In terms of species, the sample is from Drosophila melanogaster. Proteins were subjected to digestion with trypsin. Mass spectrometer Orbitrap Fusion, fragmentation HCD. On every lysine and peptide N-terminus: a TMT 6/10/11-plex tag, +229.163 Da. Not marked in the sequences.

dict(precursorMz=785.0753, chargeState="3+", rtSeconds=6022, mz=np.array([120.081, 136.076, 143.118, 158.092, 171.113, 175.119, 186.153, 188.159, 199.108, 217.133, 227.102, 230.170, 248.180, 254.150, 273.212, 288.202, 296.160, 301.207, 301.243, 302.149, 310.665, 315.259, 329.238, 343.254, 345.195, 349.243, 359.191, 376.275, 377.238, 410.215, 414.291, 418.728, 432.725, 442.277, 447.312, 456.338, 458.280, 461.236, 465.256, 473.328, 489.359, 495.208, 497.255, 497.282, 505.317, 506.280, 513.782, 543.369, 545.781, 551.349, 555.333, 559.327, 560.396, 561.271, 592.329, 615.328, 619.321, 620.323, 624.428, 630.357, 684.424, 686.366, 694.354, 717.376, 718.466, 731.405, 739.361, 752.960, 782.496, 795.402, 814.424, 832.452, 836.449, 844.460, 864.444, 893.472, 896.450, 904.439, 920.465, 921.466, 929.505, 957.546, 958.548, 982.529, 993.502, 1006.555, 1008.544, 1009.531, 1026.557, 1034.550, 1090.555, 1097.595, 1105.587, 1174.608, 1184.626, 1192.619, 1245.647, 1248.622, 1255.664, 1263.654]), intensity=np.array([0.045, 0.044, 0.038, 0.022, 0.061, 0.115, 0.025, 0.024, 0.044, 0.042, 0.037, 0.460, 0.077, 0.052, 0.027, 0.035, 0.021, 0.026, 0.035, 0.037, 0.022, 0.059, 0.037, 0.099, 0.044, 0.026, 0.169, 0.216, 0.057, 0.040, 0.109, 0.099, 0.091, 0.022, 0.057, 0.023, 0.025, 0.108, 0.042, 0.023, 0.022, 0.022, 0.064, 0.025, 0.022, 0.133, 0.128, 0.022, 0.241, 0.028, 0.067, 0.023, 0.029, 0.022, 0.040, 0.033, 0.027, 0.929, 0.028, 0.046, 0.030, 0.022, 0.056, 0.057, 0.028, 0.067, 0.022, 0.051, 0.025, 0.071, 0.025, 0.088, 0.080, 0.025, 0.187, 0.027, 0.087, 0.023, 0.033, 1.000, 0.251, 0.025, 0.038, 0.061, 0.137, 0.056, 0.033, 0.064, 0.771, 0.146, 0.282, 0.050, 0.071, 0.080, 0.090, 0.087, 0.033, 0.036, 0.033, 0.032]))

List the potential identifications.
FENPFGLASAPPTTSTAM[Oxidation]IR (prob. 99%)

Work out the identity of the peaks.
921.466 b6; 620.323 b3; 1026.557 y10-CH4SO; 230.170 cleaved tag; 1090.555 y10; 929.505 y9-CH4SO; 545.781 y10^2; 864.444 b5; 1034.550 b7; 993.502 y9; 506.280 b2; 513.782 y10-CH4SO^2; 175.119 y1; 1184.626 y12-CH4SO; 832.452 y8-CH4SO; 1192.619 b9; 896.450 y8; 1174.608 b9-H2O; 836.449 a5; 795.402 y7; 1105.587 b8; 731.405 y7-CH4SO; 497.255 y9^2; 171.113 internal-GL; 377.238 b1; 717.376 b4; 694.354 y6; 1006.555 a7; 1097.595 y11-CH4SO; 630.357 y6-CH4SO; 120.081 immonium F; 199.108 internal-PT; 465.256 y9-CH4SO^2; 592.329 a3; 143.118 internal-GL-CO; 302.149 internal-PFG; 1248.622 y12; 288.202 y2; 1245.647 b10-H2O; 1255.664 y13-CH4SO; 1263.654 b10; 893.472 a6; 349.243 a1; 904.439 b6-NH3; 442.277 y4-CH4SO; 158.092 y1-NH3; 296.160 internal-PPT